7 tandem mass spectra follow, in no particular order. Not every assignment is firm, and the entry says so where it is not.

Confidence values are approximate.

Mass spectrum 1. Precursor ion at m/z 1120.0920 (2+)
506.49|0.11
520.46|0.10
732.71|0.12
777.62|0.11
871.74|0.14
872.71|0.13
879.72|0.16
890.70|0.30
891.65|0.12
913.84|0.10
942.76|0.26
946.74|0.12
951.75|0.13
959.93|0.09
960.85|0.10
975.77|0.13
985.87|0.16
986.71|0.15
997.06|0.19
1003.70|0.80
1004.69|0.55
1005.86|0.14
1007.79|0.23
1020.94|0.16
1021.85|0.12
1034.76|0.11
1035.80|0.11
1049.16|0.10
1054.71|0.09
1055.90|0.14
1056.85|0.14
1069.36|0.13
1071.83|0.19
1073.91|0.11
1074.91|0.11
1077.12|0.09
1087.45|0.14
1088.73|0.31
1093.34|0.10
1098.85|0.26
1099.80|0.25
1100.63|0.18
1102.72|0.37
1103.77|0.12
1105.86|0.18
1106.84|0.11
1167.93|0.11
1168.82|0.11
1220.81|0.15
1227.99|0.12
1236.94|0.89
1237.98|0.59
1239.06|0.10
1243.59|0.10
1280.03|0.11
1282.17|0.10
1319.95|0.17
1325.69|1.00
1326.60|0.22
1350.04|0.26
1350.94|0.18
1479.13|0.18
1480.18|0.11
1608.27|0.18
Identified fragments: {"732.71": "y7", "879.72": "y8", "1236.94": "y11", "1350.04": "y12", "1479.13": "y13", "890.70": "b7", "1003.70": "b8", "1105.86": "y10-H2O", "1098.85": "b9-H2O", "975.77": "a8", "891.65": "b7 iso1", "1004.69": "b8 iso1", "1237.98": "y11 iso1", "1350.94": "y12 iso1", "1480.18": "y13 iso1"}
Leading candidate: GIFWQEEIIPFFQSAVLSK - high

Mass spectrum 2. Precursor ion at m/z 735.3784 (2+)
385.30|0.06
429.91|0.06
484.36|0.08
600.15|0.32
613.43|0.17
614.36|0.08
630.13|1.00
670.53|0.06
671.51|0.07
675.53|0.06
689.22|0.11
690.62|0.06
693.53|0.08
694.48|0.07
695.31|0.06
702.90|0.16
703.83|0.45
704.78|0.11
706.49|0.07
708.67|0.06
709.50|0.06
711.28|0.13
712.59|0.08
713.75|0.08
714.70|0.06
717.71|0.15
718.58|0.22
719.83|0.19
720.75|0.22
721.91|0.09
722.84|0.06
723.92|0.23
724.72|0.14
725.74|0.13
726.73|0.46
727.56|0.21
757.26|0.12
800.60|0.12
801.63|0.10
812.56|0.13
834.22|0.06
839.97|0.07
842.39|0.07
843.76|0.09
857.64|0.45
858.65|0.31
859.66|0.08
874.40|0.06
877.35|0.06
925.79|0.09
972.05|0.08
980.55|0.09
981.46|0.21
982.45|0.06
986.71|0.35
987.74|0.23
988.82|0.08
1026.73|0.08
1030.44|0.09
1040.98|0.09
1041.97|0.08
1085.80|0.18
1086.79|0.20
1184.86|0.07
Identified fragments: {"703.83": "y7", "800.60": "y8", "857.64": "y9", "986.71": "y10", "1085.80": "y11", "1184.86": "y12", "385.30": "b4", "484.36": "b5", "613.43": "b6", "670.53": "b7", "726.73": "precursor-H2O++", "614.36": "b6 iso1", "704.78": "y7 iso1", "858.65": "y9 iso1", "987.74": "y10 iso1"}
Leading candidate: VGEVVEGPEDALGAK - high

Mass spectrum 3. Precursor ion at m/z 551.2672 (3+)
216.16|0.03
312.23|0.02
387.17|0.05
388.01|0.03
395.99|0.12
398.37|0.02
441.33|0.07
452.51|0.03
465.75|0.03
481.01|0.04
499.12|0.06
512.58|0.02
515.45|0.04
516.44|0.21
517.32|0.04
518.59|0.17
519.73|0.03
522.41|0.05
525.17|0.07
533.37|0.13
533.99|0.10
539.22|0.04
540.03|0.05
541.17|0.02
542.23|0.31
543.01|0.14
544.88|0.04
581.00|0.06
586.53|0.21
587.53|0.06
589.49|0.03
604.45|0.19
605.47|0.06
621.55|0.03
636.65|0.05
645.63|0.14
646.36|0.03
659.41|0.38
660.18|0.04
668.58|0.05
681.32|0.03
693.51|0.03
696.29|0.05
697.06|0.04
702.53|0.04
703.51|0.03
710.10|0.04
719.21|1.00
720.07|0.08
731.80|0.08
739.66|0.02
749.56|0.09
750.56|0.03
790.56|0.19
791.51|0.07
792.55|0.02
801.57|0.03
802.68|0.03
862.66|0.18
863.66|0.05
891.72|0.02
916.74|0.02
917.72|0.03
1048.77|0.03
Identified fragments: {"441.33": "y3", "604.45": "y4", "790.56": "y5", "395.99": "y5++", "452.51": "y6++", "481.01": "y7++", "581.00": "y9++", "645.63": "y10++", "719.21": "y11++", "621.55": "b5", "749.56": "b7", "862.66": "b8", "1048.77": "b9", "739.66": "b12++", "586.53": "y4-H2O", "587.53": "y4-H2O iso1", "605.47": "y4 iso1", "750.56": "b7 iso1", "791.51": "y5 iso1", "863.66": "b8 iso1"}
Leading candidate: SKFEEAGIWYEHR - very high

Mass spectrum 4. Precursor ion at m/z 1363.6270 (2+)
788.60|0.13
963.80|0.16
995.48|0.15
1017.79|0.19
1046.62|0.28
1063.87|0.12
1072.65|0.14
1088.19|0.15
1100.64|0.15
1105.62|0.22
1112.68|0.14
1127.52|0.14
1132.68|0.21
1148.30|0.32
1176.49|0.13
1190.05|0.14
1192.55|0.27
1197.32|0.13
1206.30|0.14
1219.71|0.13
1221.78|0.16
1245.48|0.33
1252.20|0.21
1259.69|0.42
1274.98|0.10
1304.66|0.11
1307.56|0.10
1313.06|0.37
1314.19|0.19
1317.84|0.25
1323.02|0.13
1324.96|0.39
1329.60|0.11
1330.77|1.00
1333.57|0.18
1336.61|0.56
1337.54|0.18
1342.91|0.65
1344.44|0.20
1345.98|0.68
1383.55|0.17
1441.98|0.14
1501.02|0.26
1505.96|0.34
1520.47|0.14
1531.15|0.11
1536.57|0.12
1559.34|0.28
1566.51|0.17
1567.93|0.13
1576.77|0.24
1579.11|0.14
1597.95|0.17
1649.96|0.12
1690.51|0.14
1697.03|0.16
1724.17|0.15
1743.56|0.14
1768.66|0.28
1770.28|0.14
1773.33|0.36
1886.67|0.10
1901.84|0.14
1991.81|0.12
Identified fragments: {"1017.79": "y8", "1505.96": "y13", "1576.77": "y14", "1724.17": "y15", "1192.55": "y21++", "1221.78": "b11", "1132.68": "b10-H2O"}
Leading candidate: DVEDNFAIVFAAM[Oxidation]GVNM[Oxidation]ETAQFFK - low

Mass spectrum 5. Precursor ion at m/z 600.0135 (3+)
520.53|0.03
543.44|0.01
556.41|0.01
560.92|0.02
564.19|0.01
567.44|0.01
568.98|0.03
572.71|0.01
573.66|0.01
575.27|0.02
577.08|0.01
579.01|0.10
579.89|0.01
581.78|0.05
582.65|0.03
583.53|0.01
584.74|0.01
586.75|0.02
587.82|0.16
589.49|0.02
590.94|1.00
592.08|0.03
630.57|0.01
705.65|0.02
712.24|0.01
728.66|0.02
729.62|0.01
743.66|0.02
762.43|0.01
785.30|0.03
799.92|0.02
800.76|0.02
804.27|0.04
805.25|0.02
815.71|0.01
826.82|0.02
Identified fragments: -
Leading candidate: ISELLEEIQLQLLEK - high

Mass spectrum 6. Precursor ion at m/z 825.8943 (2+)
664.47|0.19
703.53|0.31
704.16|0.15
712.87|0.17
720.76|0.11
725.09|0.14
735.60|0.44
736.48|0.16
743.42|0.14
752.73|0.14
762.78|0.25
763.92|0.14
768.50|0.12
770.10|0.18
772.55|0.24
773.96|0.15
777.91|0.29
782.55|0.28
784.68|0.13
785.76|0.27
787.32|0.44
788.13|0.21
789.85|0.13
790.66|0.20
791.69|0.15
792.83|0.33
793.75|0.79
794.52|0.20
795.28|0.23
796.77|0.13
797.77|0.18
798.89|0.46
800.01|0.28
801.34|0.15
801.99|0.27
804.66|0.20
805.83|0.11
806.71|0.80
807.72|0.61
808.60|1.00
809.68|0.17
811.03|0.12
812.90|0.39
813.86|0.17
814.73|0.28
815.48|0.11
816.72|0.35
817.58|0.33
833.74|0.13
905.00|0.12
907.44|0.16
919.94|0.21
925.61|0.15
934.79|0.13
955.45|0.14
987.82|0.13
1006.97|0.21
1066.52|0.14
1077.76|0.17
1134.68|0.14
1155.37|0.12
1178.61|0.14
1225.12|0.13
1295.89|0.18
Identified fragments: {"664.47": "y6", "735.60": "y7", "806.71": "y8", "919.94": "y9", "1006.97": "y10", "1077.76": "y11", "1295.89": "y13", "987.82": "b10", "816.72": "precursor-H2O++", "736.48": "y7 iso1"}
Leading candidate: VQQAM[Oxidation]ASIAATSDADR - high

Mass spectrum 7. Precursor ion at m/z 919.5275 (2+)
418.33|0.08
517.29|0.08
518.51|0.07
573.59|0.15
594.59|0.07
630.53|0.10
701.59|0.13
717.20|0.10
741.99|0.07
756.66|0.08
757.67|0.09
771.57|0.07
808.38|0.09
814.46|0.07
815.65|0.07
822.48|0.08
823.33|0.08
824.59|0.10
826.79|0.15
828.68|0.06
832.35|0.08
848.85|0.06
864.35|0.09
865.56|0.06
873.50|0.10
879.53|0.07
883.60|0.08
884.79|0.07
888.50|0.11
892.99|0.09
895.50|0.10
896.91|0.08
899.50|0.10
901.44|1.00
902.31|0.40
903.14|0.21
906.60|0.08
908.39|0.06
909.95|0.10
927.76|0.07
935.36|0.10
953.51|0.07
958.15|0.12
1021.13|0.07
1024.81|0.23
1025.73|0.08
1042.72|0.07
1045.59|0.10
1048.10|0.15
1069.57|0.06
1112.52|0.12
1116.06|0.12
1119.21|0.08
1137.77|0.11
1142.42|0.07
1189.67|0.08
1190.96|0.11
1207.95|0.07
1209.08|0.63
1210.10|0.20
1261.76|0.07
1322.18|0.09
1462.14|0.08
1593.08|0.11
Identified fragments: {"573.59": "y5", "701.59": "y6", "927.76": "y8", "1209.08": "y11", "1322.18": "y12", "418.33": "b3", "517.29": "b4", "630.53": "b5", "1024.81": "b9", "1137.77": "b10", "1593.08": "b14", "1190.96": "y11-H2O", "1462.14": "b13-H2O", "883.60": "a8", "1025.73": "b9 iso1", "1210.10": "y11 iso1"}
Leading candidate: [Acetyl]-MEDVLPALLLQTILAR - very high

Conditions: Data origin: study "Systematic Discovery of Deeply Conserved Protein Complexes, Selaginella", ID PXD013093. Species: Selaginella moellendorffii. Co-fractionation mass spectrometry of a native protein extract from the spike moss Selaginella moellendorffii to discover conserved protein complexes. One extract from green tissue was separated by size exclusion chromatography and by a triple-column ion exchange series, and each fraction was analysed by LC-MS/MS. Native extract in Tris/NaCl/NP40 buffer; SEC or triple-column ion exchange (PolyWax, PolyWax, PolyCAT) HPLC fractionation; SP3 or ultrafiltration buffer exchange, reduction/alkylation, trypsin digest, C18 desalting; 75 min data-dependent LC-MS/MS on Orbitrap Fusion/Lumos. Digestion: trypsin. Measurements were performed with Orbitrap Fusion Lumos as the instrument. Fragment masses are of low resolution, good to about 0.5 m/z.